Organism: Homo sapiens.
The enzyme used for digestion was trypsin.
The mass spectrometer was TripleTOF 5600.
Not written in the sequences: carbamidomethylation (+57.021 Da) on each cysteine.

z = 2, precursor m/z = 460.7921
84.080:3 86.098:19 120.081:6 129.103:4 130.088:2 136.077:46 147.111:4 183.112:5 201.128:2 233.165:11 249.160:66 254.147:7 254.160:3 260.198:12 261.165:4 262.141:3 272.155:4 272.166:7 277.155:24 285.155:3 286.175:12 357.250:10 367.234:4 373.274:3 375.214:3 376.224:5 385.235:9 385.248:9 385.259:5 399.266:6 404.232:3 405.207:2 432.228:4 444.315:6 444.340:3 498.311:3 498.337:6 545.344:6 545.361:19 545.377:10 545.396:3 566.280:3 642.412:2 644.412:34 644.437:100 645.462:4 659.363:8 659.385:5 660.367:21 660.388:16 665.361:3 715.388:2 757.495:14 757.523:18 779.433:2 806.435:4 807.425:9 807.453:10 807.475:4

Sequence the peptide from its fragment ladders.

The precursor m/z of 460.7921 at charge 2+ translates to a neutral mass of 919.570 Da.

The y-ion series, read from the C-terminus, with a start of 19.018 (water plus a proton):
y1 147.111: +128.093 = K
y2 260.198: +113.087 = L/I
y3 373.274: +113.076 = L/I
y4 444.315: +71.041 = A
y5 545.361: +101.046 = T
y6 644.437: +99.076 = V
y7 757.523: +113.086 = L/I
The whole peptide (MH+) lies 163.05 above the last y ion, matching Y

Start at 1.007 (a proton) and follow the b series from the N-terminus:
b2 277.155: +276.148 = a gap consistent with L/I + Y
b3 376.224: +99.069 = V

Calculated mass 919.574 Da; matched peptide YLVTALIK. The ladders do not distinguish L from I.

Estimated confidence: 0.99
Peak assignments: y6 = 644.437, a2 = 249.160, imm(Y) = 136.077, b2 = 277.155, imm(L/I) = 86.098, y5 = 545.361, y7 = 757.523, y2 = 260.198, internal TAL = 286.175, internal LVTA = 385.248, y4 = 444.315, b3 = 376.224, y1 = 147.111, y1-H2O = 129.103, y3 = 373.274, imm(K-NH3) = 84.080, y1-NH3 = 130.088